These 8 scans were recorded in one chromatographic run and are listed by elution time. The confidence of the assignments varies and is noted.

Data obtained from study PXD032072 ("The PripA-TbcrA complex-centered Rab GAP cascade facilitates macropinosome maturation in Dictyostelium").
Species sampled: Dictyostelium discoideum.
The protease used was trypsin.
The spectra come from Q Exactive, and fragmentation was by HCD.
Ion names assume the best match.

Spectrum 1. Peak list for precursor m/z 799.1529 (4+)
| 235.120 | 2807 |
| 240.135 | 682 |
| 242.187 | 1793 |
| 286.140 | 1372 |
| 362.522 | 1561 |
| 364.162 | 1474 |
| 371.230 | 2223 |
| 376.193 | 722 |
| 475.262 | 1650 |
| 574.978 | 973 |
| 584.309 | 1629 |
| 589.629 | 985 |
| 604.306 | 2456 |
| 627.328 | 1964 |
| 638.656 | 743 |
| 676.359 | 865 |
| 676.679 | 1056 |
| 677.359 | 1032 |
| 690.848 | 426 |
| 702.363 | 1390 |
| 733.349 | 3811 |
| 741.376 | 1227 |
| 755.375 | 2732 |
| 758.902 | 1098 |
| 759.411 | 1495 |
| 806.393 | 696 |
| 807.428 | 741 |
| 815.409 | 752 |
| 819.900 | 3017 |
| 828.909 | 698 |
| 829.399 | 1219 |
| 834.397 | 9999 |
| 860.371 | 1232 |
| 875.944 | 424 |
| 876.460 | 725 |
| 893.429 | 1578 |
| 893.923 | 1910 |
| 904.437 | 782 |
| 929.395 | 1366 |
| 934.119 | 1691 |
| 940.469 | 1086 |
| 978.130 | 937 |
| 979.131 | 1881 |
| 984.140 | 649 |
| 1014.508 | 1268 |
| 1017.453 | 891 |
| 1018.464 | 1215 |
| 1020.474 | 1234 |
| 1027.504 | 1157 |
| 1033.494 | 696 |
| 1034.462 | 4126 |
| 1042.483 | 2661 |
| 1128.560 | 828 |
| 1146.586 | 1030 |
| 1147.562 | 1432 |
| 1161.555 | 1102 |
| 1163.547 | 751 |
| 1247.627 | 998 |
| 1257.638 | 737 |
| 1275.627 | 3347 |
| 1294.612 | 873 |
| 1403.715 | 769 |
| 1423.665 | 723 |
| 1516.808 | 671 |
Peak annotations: 376.19 (y3), 475.26 (y4), 604.31 (y5), 733.35 (y6), 834.40 (y7), 1020.47 (y8), 1027.50 (y25+++), 242.19 (b2), 371.23 (b3), 1516.81 (b13), 758.90 (b13++), 807.43 (b14++), 875.94 (b15++), 584.31 (b15+++), 940.47 (b16++), 627.33 (b16+++), 676.36 (b17+++), 978.13 (b24+++), 364.16 (PHE internal), 759.41 (b13++ isotope)
Interpretation: IKELESSRPVETFPHEFFWTEEVNSR
Est. probability: 0.75

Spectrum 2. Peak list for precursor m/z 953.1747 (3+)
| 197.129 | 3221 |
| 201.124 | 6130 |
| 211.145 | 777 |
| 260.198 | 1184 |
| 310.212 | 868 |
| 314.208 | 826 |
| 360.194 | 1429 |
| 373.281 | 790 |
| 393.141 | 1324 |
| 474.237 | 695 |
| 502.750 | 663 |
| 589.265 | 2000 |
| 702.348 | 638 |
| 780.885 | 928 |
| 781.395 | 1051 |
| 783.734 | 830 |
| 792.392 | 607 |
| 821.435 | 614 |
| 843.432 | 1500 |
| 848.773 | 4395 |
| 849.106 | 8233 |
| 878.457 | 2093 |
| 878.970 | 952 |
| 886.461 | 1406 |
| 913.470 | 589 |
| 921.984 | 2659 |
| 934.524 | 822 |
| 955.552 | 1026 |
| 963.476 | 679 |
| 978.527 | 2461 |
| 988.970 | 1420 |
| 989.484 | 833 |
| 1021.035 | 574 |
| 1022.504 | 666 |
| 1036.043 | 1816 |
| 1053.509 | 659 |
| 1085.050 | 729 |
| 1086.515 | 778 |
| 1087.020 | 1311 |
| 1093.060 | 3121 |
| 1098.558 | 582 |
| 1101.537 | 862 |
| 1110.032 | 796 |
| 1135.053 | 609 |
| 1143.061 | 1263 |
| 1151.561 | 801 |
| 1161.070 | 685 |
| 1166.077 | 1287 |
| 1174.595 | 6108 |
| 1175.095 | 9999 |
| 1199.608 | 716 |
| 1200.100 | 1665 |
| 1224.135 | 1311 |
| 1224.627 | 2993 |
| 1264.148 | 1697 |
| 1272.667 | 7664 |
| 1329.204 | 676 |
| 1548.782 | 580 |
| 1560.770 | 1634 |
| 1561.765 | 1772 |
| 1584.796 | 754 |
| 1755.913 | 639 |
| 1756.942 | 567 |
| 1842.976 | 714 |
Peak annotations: 260.20 (y2), 373.28 (y3), 955.55 (y8), 1755.91 (y15), 878.46 (y15++), 1842.98 (y16), 921.98 (y16++), 978.53 (y17++), 1036.04 (y18++), 1093.06 (y19++), 1174.60 (y20++), 1224.14 (y21++), 1272.67 (y22++), 848.77 (y22+++), 1329.20 (y23++), 201.12 (b2), 314.21 (b3), 913.47 (y16-NH3++), 1166.08 (y20-NH3++), 1264.15 (y22-NH3++), 310.21 (LPV internal), 360.19 (PVY internal), 393.14 (YND internal), 474.24 (PVYN internal), 589.27 (PVYND internal), 702.35 (PVYNDL internal), 849.11 (y22+++ isotope), 1175.10 (y20++ isotope), 1224.63 (y21++ isotope)
Interpretation: SLLPVYNDLSGNEESKRPENLEILK
Est. probability: 0.75

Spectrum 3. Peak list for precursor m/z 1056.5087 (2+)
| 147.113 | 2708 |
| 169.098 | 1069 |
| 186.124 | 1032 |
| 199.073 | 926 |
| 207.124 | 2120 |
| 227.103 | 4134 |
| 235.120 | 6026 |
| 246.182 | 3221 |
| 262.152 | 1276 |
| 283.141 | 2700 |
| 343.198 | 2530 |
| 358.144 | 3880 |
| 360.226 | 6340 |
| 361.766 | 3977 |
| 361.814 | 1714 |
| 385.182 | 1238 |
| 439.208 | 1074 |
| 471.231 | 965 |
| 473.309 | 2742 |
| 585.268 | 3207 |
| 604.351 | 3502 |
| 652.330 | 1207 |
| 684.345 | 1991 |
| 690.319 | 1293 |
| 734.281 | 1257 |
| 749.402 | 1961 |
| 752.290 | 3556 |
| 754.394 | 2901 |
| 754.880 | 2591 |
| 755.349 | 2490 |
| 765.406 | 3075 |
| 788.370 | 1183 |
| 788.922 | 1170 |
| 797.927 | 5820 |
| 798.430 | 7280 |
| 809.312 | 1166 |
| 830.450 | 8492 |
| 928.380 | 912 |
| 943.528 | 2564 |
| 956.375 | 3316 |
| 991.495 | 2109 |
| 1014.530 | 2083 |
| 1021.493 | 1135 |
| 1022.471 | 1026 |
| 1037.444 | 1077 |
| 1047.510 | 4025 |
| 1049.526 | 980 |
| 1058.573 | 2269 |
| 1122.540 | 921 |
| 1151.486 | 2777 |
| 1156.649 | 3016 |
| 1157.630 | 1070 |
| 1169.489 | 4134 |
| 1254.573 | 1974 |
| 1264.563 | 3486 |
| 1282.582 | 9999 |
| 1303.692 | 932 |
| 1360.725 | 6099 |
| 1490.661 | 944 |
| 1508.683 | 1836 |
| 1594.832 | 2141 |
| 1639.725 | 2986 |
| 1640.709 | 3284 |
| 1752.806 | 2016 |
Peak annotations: 147.11 (y1), 246.18 (y2), 360.23 (y3), 473.31 (y4), 604.35 (y5), 830.45 (y7), 943.53 (y8), 1156.65 (y10), 1303.69 (y11), 1360.73 (y12), 749.40 (y13++), 1594.83 (y14), 797.93 (y14++), 752.29 (b7), 809.31 (b8), 956.38 (b9), 1169.49 (b11), 1282.58 (b12), 690.32 (b13++), 1508.68 (b14), 1639.73 (b15), 1752.81 (b16), 343.20 (y3-NH3), 788.92 (y14-H2O++), 734.28 (b7-H2O), 1037.44 (b10-H2O), 1151.49 (b11-H2O), 1264.56 (b12-H2O), 1490.66 (b14-H2O), 928.38 (a9), 1254.57 (a12), 1047.51 (p-H2O++), 207.12 (PH-CO internal), 227.10 (EP internal), 235.12 (PH internal), 358.14 (PEM internal), 439.21 (PHGF internal), 471.23 (LPEM internal), 684.35 (PEMINV internal), 798.43 (y14++ isotope)
Interpretation: EGDSEPHGFVNLPEMINVK
Est. probability: 0.75

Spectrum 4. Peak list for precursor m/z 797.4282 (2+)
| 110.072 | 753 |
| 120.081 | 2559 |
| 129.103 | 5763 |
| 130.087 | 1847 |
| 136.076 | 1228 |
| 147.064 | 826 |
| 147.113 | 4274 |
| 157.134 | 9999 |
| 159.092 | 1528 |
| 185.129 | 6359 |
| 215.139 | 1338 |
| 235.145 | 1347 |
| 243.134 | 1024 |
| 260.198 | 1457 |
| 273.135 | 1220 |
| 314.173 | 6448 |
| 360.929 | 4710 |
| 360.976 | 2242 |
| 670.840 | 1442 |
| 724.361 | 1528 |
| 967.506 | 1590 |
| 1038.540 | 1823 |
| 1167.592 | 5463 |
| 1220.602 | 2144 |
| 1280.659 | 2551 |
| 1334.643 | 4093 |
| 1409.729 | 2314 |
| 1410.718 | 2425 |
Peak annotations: 147.11 (y1), 260.20 (y2), 967.51 (y8), 1038.54 (y9), 1167.59 (y10), 1280.66 (y11), 1409.73 (y12), 185.13 (b2), 314.17 (b3), 1220.60 (b11), 1334.64 (b12), 129.10 (y1-H2O), 130.09 (y1-NH3), 157.13 (a2), 215.14 (IE-CO internal), 243.13 (IE internal)
Interpretation: AIEIEALSEIENLK + a sodium ion in place of a proton (+21.982 Da) (site open)
Est. probability: 0.90

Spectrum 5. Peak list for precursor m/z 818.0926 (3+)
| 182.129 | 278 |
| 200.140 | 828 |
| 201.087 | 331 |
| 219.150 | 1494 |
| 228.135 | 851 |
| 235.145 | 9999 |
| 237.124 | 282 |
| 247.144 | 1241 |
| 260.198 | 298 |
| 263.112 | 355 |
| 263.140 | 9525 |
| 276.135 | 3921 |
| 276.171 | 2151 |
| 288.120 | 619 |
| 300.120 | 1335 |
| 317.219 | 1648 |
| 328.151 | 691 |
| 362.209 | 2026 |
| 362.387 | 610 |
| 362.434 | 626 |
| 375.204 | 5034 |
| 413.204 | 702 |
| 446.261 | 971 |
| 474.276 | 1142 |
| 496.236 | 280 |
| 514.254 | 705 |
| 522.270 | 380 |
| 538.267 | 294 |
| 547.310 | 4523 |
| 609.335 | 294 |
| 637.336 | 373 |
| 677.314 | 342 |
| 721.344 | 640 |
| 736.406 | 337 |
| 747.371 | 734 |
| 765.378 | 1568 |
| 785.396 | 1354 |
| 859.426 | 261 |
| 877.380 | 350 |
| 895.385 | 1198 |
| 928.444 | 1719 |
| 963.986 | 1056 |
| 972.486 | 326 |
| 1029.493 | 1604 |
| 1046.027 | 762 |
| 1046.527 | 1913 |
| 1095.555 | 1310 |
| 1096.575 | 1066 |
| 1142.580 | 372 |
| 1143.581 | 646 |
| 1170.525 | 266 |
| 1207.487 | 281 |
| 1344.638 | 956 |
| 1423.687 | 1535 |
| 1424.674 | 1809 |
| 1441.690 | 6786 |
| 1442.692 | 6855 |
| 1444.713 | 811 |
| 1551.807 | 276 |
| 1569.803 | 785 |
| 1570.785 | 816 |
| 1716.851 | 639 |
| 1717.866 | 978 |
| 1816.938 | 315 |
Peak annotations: 260.20 (y2), 317.22 (y3), 446.26 (y4), 547.31 (y5), 765.38 (y6), 928.44 (y7), 1029.49 (y8), 1142.58 (y9), 1344.64 (y11), 1441.69 (y12), 721.34 (y12++), 785.40 (y13++), 1716.85 (y14), 972.49 (y16++), 1046.03 (y17++), 1095.56 (y18++), 263.14 (b2), 362.21 (b3), 637.34 (b5), 736.41 (b6), 747.37 (y6-H2O), 1423.69 (y12-H2O), 1424.67 (y12-NH3), 963.99 (y16-NH3++), 235.15 (a2), 200.14 (QV-CO internal), 219.15 (VF-CO internal), 228.14 (QV internal), 247.14 (VF internal), 276.14 (FQ internal), 276.17 (FK internal), 288.12 (TEG internal), 300.12 (PSD internal), 375.20 (VFQ internal), 413.20 (PSDL internal), 474.28 (VFQV internal), 514.25 (PSDLT internal), 522.27 (FQVF internal), 538.27 (YVFQ internal), 677.31 (PSDLTY internal), 1442.69 (y12 isotope), 1717.87 (y14 isotope)
Interpretation: VYVFQVFKPSDLTYW[Dioxidation]TEGLK
Est. probability: 0.90
Cleavages seen: 16 of 19 | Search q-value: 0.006 | Order not fixed by the main ion series: V1-Y2, S10-D11, L19-K20

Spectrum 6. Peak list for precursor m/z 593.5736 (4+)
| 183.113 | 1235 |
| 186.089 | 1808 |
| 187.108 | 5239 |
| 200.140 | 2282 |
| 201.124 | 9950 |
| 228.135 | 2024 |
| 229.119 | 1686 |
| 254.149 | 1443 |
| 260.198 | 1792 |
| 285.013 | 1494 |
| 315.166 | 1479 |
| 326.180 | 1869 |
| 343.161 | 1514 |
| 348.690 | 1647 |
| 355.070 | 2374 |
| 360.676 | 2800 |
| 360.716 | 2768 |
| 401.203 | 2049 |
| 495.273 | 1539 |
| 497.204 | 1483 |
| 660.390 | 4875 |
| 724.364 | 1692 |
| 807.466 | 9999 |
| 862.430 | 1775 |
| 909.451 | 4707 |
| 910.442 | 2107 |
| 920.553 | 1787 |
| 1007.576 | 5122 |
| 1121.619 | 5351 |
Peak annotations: 260.20 (y2), 660.39 (y5), 807.47 (y6), 920.55 (y7), 1007.58 (y8), 1121.62 (y9), 724.36 (b6), 909.45 (b8), 183.11 (SL-H2O internal), 186.09 (AN internal), 200.14 (NI-CO internal), 201.12 (SL internal), 228.14 (NI internal), 229.12 (ID internal), 315.17 (KEG internal), 343.16 (NID internal), 401.20 (DK[Carboxymethyl]V internal), 497.20 (EGYF internal)
Interpretation: VKEGYFANIDINSLFDK[Carboxymethyl]VIK
Est. probability: 0.35

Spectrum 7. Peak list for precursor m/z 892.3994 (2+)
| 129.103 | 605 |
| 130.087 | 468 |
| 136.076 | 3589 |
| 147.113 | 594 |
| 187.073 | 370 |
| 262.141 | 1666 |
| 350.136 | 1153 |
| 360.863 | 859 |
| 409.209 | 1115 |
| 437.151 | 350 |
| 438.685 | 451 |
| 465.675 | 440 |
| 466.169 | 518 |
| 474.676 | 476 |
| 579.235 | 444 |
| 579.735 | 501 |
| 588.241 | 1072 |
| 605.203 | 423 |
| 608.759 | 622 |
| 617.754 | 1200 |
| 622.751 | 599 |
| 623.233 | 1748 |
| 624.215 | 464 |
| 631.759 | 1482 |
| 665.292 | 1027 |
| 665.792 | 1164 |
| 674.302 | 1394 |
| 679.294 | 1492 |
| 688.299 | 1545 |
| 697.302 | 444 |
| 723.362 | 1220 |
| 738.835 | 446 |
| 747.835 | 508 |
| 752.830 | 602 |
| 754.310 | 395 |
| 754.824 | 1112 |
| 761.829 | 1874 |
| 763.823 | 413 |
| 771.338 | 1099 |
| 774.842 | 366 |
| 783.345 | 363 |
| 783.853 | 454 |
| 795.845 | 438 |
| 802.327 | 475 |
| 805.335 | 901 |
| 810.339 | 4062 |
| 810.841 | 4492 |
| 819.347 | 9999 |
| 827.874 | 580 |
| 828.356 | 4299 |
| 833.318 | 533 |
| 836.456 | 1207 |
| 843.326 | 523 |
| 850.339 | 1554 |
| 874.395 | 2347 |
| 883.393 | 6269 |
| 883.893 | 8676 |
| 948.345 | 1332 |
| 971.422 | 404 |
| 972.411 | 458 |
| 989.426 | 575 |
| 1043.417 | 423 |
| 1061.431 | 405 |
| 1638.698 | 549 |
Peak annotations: 147.11 (y1), 262.14 (y2), 409.21 (y3), 723.36 (y6), 836.46 (y7), 989.43 (y8), 827.87 (y14++), 187.07 (b2), 350.14 (b3), 948.35 (b8), 1061.43 (b9), 129.10 (y1-H2O), 130.09 (y1-NH3), 971.42 (y8-H2O), 972.41 (y8-NH3), 1043.42 (b9-H2O), 883.39 (p-H2O++), 883.89 (p-NH3++), 136.08 (Y immonium)
Interpretation: EGYFANIDINSLFDK plus a calcium ion in place of two protons (+37.947 Da), site not determined
Est. probability: 0.90

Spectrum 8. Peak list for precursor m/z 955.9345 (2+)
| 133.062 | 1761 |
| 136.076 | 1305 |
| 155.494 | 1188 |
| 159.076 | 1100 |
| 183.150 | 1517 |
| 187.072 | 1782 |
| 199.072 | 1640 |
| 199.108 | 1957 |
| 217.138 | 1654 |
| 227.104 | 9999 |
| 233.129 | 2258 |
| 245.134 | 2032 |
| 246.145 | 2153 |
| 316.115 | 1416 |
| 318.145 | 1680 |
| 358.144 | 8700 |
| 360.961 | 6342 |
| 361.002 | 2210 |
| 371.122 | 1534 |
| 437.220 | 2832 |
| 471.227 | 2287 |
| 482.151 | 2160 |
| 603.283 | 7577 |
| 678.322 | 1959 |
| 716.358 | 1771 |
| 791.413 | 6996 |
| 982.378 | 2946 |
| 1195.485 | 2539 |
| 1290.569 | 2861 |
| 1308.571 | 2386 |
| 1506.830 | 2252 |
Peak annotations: 133.06 (y1), 246.15 (y2), 603.28 (y5), 716.36 (y6), 187.07 (b2), 982.38 (b9), 1195.49 (b11), 1308.57 (b12), 371.12 (b4-H2O), 1290.57 (b12-H2O), 159.08 (a2), 318.15 (PYG internal), 358.14 (PEM internal), 471.23 (LPEM internal), 678.32 (PYGFVN internal), 136.08 (Y immonium)
Interpretation: EGDSEPYGFVNLPEMIN
Est. probability: 0.90
Cleavages seen: 6 of 16 | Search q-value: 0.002 | Peptide ends: one end was not made by the enzyme | Order not fixed by the main ion series: E1-G2, D3-F9, V10-N11, P13-M15